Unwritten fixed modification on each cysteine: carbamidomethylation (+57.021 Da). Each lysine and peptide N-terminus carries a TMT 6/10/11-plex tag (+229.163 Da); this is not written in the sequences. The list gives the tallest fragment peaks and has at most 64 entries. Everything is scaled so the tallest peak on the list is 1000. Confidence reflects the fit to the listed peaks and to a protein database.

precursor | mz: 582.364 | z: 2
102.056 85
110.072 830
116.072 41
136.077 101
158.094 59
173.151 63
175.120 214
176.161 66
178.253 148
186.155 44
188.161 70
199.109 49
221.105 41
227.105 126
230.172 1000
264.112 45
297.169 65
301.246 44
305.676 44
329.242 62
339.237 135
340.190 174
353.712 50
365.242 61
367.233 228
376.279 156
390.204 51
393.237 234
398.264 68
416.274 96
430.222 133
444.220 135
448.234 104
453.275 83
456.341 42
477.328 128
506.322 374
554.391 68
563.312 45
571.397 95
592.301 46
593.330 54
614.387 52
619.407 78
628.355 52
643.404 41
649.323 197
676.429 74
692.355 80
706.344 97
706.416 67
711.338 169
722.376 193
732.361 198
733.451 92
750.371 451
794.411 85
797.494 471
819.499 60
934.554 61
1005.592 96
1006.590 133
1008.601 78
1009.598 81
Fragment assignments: 102.056 (imm. E) | 110.072 (imm. H) | 158.094 (y1-NH3) | 175.120 (y1) | 230.172 (tag ion) | 339.237 (a1) | 340.190 (internal-PEL) | 353.712 (b4^2) | 367.233 (b1) | 453.275 (internal-PELL) | 571.397 (y5) | 593.330 (b3) | 706.416 (b4) | 797.494 (y7) | 819.499 (b5)
Interpretation: HPELLIGR
Reliability: almost certain, 98%
Modified residues: only the fixed ones; Bonds covered: 5 of 7; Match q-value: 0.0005; From protein: Putative RNA methylase (Dhaf_3242, B8G1K8); Protein's organism: Desulfitobacterium hafniense; Precursor neutral mass: 1162.713 Da; Order not shown by the fragments: P2-E3, I6-G7

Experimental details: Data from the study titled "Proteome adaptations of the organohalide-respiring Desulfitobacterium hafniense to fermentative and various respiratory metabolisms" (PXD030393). Derived from Desulfitobacterium hafniense DCB-2. Digestion: trypsin. Mass spectrometer: Orbitrap Fusion Lumos. Fragmentation method: HCD.